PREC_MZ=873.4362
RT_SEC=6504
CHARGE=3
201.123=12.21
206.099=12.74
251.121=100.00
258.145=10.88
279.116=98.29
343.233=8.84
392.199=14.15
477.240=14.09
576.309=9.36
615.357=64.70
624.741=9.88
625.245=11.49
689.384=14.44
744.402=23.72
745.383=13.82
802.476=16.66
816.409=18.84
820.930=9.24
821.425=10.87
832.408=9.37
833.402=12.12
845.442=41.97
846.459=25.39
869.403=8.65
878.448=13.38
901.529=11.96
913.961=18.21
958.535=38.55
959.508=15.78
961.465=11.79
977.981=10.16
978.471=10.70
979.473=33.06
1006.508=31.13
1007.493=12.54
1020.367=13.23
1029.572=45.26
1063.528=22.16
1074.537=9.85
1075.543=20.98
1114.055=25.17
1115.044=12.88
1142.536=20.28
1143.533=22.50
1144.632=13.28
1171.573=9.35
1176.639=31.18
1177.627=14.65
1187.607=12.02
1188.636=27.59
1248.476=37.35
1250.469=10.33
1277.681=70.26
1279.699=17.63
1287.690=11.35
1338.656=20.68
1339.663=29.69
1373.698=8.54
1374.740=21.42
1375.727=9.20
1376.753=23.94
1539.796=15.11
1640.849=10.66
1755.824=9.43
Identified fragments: y6 at 615.357, y7 +E at 744.402, y8 +T at 845.442, y9 +L at 958.535, y10 +A at 1029.572, y11 +F at 1176.639, y12 +T at 1277.681, y13 +V at 1376.753, y14 +Y at 1539.796, y15 +T at 1640.849, y15^2 at 820.930, y16^2 +D at 878.448, y17^2 +A at 913.961, y19^2 +GA at 977.981, y20^2 +G at 1006.508, y21^2 +N at 1063.528, y22^2 +T at 1114.055, b2 +MF at 279.116, b3 +I at 392.199, b17-18 at 1755.824, a2 at 251.121, int VT at 201.123, y15^2 isotope at 821.425
Possible peptides: {"MFITNGGAADTYVTFALTEPGKGTR": "very high, 99%"}
Precursor error: +0.8 ppm
Backbone bonds with an ion: 17 of 24
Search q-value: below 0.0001
Organism: Bacillus atrophaeus
Neutral mass: 2617.287 Da
Order taken from the database: M1-F2, G7-A8, P20-R25

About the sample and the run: The origin of the sample is Bacillus atrophaeus ATCC 9372. The proteins were cleaved with trypsin. Tandem mass spectra were obtained on Q Exactive HF.